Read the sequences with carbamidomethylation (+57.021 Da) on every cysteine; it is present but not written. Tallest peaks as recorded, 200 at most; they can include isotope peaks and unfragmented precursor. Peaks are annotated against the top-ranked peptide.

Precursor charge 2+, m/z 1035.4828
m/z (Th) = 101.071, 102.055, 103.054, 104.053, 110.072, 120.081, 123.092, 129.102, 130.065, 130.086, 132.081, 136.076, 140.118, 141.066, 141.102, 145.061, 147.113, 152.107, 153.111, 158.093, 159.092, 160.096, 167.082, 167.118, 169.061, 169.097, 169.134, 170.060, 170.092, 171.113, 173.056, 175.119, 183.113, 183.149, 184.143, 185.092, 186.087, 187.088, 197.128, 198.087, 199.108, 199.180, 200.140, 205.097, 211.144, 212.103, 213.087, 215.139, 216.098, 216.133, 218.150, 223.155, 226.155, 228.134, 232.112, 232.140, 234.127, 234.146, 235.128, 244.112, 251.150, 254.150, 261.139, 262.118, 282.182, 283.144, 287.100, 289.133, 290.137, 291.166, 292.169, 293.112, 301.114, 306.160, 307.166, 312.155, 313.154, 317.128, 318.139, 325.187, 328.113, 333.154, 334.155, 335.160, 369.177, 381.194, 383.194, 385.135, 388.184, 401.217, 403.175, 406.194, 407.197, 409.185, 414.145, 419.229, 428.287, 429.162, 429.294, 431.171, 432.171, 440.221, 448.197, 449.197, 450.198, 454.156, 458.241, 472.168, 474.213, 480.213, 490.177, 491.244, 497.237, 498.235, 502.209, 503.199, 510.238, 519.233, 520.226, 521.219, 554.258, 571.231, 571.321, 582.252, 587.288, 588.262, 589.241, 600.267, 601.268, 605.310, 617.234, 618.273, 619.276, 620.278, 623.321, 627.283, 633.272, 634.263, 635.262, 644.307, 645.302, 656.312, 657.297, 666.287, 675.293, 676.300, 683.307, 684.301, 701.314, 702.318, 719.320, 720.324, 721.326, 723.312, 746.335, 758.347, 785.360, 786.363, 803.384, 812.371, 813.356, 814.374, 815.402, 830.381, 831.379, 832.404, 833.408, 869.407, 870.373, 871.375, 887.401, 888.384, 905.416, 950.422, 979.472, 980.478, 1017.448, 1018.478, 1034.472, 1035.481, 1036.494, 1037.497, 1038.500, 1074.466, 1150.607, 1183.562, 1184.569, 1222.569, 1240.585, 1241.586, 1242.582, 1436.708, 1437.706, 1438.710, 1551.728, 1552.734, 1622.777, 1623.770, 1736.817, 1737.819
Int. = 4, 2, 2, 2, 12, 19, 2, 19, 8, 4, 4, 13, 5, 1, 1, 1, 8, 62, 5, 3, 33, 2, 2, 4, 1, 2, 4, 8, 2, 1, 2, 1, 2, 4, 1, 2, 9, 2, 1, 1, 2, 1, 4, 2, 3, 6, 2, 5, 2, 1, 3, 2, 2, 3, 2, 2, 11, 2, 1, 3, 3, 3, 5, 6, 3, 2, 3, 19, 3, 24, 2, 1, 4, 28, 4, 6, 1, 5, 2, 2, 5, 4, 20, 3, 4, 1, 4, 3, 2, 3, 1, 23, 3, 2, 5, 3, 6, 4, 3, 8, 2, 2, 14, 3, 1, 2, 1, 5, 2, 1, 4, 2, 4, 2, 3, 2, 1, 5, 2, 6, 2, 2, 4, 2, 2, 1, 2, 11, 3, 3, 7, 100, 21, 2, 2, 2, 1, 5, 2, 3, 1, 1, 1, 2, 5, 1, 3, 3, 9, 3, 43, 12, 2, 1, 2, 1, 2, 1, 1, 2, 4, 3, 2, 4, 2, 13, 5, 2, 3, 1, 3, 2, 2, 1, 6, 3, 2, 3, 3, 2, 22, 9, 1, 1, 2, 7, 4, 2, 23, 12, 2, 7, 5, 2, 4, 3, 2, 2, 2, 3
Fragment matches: 147.11 -> y1; 234.15 -> y2; 291.17 -> y3; 406.19 -> y4; 521.22 -> y5; 618.27 -> y6; 719.32 -> y7; 832.40 -> y8; 979.47 -> y9; 1183.56 -> y11; 1240.59 -> y12; 1436.71 -> y13; 1551.73 -> y14; 1622.78 -> y15; 1736.82 -> y16; 334.16 -> b2; 448.20 -> b3; 519.23 -> b4; 634.26 -> b5; 830.38 -> b6; 887.40 -> b7; 129.10 -> y1-H2O; 130.09 -> y1-NH3; 216.13 -> y2-H2O; 388.18 -> y4-H2O; 600.27 -> y6-H2O; 701.31 -> y7-H2O; 1018.48 -> y10-H2O; 510.24 -> y10-NH3^2+; 1222.57 -> y12-H2O; 431.17 -> b3-NH3; 502.21 -> b4-NH3; 617.23 -> b5-NH3; 812.37 -> b6-H2O; 813.36 -> b6-NH3; 870.37 -> b7-NH3; 1017.45 -> b8-NH3; 1074.47 -> b9-NH3; 306.16 -> a2; 491.24 -> a4; 1035.48 -> precursor^2+; 145.06 -> int. GS; 158.09 -> int. NA-CO; 171.11 -> int. TP-CO; 173.06 -> int. DG; 185.09 -> int. PD-CO; 186.09 -> int. NA; 197.13 -> int. IT-H2O; 199.11 -> int. TP; 205.10 -> int. GF; 213.09 -> int. PD; 215.14 -> int. IT; 226.16 -> int. K(+68.03)G-CO; 254.15 -> int. K(+68.03)G; 262.12 -> int. FN; 301.11 -> int. NAD; 312.16 -> int. DK(+68.03); 328.11 -> int. PDD; 333.15 -> int. FNA; 369.18 -> int. DK(+68.03)G; 383.19 -> int. ADK(+68.03); 385.14 -> int. PDDG; 401.22 -> int. K(+68.03)GF; 409.19 -> int. GFGF; 419.23 -> int. GFIT; 429.16 -> int. TPDD; 458.24 -> int. K(+68.03)GFG; 472.17 -> int. PDDGS; 497.24 -> int. NADK(+68.03); 120.08 -> immonium F; 159.09 -> immonium W; 160.10 -> immonium W M+1; 292.17 -> y3 M+1; 307.17 -> a2 M+1; 335.16 -> b2 M+1; 407.20 -> y4 M+1; 432.17 -> b3-NH3 M+1; 449.20 -> b3 M+1; 450.20 -> b3 M+2; 601.27 -> y6-H2O M+1; 619.28 -> y6 M+1; 620.28 -> y6 M+2; 635.26 -> b5 M+1; 702.32 -> y7-H2O M+1; 720.32 -> y7 M+1; 721.33 -> y7 M+2; 831.38 -> b6 M+1; 833.41 -> y8 M+1; 871.38 -> b7-NH3 M+1; 980.48 -> y9 M+1; 1184.57 -> y11 M+1; 1241.59 -> y12 M+1; 1242.58 -> y12 M+2; 1437.71 -> y13 M+1; 1438.71 -> y13 M+2; 1552.73 -> y14 M+1; 1623.77 -> y15 M+1; 1737.82 -> y16 M+1
Hits:
- WFNADK(+68.03)GFGFITPDDGSK 0.99
Elemental formula: C97H132N22O29 | Precursor error: -1.0 ppm | Share of listed intensity explained: 64% | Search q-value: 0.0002 | Precursor neutral mass: 2068.951 Da | Order not shown by the fragments: W1-F2, F8-G9

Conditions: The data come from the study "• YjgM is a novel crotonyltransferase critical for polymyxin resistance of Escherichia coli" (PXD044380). organism=Escherichia coli. Sample details: material: whole-cell protein; genotype: wild type; extract: crotonyl-lysine peptide enrichment. The digest was prepared with trypsin. Spectra were acquired by HCD fragmentation; the instrument was Q Exactive.